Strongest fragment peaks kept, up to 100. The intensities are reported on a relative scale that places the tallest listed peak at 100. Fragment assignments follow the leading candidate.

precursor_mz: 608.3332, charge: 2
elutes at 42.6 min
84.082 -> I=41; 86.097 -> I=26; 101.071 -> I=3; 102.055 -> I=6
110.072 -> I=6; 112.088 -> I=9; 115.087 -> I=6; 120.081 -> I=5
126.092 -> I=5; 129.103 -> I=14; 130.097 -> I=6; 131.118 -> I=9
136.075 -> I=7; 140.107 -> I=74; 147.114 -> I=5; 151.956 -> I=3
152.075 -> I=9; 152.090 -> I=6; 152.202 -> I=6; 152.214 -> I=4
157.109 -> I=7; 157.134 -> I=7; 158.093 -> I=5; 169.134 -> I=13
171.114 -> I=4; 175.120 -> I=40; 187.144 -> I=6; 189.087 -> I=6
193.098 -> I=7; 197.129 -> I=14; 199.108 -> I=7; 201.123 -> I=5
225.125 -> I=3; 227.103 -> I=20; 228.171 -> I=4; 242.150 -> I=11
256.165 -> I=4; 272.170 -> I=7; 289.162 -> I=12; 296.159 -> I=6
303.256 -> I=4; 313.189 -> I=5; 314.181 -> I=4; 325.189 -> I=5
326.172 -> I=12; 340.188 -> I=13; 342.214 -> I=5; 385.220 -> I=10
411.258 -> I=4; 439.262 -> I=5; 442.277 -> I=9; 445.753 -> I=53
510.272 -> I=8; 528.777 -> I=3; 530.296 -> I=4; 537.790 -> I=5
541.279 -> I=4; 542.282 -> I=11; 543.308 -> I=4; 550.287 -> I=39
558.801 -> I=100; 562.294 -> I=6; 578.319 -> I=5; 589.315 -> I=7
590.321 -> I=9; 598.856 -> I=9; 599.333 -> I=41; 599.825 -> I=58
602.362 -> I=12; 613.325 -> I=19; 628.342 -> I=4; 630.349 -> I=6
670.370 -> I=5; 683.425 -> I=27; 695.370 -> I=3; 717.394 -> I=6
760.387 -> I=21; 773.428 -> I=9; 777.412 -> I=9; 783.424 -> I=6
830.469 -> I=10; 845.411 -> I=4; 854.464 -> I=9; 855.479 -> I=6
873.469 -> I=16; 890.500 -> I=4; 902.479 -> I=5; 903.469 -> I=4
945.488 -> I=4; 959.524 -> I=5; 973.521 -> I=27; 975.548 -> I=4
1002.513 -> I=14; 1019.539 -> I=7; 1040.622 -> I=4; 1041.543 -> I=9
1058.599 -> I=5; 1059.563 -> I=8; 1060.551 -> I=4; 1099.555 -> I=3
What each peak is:
- imm L/I, 86.097
- imm E, 102.055
- imm R-NH3, 112.088
- imm F, 120.081
- y1-H2O, 157.109
- y1-NH3, 158.093
- a2, 169.134
- y1, 175.120
- b2, 197.129
- int. PE-CO, 199.108
- int. PE, 227.103
- y3, 289.162
- b3, 326.172
- int. PEL, 340.188
- b4, 439.262
- y8²⁺, 445.753
- y9²⁺, 510.272
- y5-NH3, 542.282
- y10-NH3²⁺, 550.287
- y10²⁺, 558.801
- precursor-H2O²⁺, 599.333
- precursor-NH3²⁺, 599.825
- y6-NH3, 613.325
- y6, 630.349
- y7-NH3, 760.387
- y7, 777.412
- y8-NH3, 873.469
- y8, 890.500
- y9-NH3, 1002.513
- y9, 1019.539
- b10, 1041.543
Best match: VPELFANRGGR
Reliability: 99%
Elemental formula: C53H86N18O15 | Error: -0.1 ppm | Matched intensity: 52% | Bond coverage: 7 of 10 | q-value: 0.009 | Protein: Regulator of chromosome condensation (RCC1, P18754) | Protein positions: 207-217 | Neutral mass: 1214.652 Da | Residues the ladder does not order: A6-R8

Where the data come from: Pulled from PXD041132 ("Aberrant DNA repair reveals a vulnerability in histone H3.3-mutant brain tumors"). Species sampled: Homo sapiens. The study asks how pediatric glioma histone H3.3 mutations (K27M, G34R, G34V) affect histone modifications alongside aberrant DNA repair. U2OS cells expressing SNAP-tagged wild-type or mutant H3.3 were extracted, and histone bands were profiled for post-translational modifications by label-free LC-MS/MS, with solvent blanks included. Total extracts run on SDS-PAGE; histone and SNAP-H3.3 bands excised, propionylated, trypsin digested, C8 StageTip cleaned; C18 nanoLC 50-min gradient, Q Exactive HF DDA top10. Conditions of this sample: strain: U2OS; material: cells (histone gel bands from total extract). The protease here was trypsin. Fragmentation by HCD; spectra measured on Q Exactive HF.